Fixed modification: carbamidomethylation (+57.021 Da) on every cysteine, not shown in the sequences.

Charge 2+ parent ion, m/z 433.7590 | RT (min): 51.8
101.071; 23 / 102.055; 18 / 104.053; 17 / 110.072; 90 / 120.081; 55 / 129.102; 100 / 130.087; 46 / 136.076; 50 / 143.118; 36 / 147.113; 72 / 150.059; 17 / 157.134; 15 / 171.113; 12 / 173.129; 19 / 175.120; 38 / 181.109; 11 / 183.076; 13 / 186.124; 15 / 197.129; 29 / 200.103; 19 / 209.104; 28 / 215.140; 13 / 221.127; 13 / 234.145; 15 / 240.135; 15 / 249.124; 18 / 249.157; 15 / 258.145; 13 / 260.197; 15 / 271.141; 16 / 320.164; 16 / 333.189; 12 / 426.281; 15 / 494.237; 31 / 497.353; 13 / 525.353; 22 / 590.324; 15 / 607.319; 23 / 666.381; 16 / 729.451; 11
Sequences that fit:
  HAVADLLK (95%)
Modifications: none
Formula: C39H67N11O11
Calculated monoisotopic mass: 865.5022 Da
Explained intensity: 41%
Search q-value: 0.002
Protein: NADH dehydrogenase [ubiquinone] flavoprotein 2, mitochondrial (DPMN_173820, A0A9D4E4V0)
Protein positions: 20-27
Termini: one end was not made by the enzyme
Order not shown by the fragments: V3-D5
Ions assigned: 110.072 imm. H; 129.102 y1-H2O; 130.087 y1-NH3; 147.113 y1; 181.109 a2; 209.104 b2; 260.197 y2; 494.237 b5; 607.319 b6; 729.451 y7

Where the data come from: Sample from Dreissena rostriformis bugensis. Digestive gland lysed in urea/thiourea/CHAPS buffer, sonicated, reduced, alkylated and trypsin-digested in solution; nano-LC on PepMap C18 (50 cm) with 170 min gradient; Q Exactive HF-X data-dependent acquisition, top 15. Sample conditions: material: digestive gland. Protein cleavage by trypsin. Measured on Q Exactive HF-X.